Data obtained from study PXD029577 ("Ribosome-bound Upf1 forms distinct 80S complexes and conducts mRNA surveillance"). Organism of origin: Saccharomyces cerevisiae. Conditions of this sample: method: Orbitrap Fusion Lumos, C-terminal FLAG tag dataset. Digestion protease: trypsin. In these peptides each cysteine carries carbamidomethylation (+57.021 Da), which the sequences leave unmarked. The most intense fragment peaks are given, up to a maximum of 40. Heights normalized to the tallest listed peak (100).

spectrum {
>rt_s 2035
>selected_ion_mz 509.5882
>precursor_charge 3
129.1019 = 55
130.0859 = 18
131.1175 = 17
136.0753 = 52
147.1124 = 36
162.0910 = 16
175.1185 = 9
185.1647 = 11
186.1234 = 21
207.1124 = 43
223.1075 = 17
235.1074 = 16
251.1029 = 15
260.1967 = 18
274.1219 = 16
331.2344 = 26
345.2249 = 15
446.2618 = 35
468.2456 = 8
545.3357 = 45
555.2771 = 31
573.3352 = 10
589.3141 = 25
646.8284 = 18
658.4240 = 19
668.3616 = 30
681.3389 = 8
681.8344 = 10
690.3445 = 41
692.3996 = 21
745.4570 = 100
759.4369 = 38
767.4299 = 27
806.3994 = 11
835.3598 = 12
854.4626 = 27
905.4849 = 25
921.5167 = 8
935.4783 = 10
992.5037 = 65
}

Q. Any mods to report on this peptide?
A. No modifications to list.

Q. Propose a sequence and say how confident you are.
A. FSDGKGNEFVDALK - 99%

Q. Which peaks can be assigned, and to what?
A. y1-H2O = 129.1019; y1-NH3 = 130.0859; y1 = 147.1124; int(GK) = 186.1234; a2 = 207.1124; b2 = 235.1074; y2 = 260.1967; y3 = 331.2344; y4 = 446.2618; y8^2 = 468.2456; y5 = 545.3357; y11^2 = 589.3141; y12^2 = 646.8284; y13-H2O^2 = 681.3389; y13-NH3^2 = 681.8344; y13^2 = 690.3445; y6 = 692.3996; b8 = 835.3598; y8 = 935.4783; y9 = 992.5037
Probable co-eluting peptide: LCSLSLVAR [z=2] - y1 = 175.1185; b2 = 274.1219; y3 = 345.2249; y6 = 658.4240; y7 = 745.4570; y8 = 905.4849